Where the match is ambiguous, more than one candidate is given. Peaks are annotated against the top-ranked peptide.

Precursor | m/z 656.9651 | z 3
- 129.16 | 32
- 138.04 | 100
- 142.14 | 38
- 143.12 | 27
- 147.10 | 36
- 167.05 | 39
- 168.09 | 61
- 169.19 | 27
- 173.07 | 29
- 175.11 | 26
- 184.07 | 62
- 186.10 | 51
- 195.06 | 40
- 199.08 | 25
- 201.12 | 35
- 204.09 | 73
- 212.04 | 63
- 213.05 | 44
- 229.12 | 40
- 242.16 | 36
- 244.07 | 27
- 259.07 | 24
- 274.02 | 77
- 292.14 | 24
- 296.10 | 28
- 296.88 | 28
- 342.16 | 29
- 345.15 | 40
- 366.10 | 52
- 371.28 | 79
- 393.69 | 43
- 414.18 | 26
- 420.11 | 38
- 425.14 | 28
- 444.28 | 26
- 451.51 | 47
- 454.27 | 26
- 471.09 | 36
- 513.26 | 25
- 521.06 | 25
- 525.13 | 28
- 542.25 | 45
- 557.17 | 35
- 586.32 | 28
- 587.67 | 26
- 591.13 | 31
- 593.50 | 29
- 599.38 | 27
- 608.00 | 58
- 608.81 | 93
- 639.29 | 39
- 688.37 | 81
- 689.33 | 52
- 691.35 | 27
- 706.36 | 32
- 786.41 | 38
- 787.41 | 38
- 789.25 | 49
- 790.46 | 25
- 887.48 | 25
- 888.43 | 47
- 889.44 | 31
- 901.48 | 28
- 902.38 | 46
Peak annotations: 175.11 is y1, 274.02 is y2, 371.28 is y3, 786.41 is y6, 887.48 is y7, 444.28 is y7++, 229.12 is b2, 454.27 is y4-H3PO4, 688.37 is y6-H3PO4, 691.35 is y12-H2O++, 201.12 is a2
Peptide candidates:
#1 NNPDEEANVVTPHT[+79.9663]PVR (99%)
Modified residues: phosphorylation on T14 | Chemical formula: C79H126N25O32P | Protein match: Retinoblastoma-associated protein (Rb1, P13405) | Residues: 354-370 | Protein's organism: Mus musculus | Observed mass: 1967.873 Da | Order not fixed by the main ion series: P3-V10, P12-T14

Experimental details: The analysed material came from Mus musculus. The sample: material: endothelial cells; extract: phosphopeptide enrichment, Fe-NTA. The measurements were made on Orbitrap Fusion Lumos. Low-resolution MS/MS; allow 0.5 m/z on fragment masses.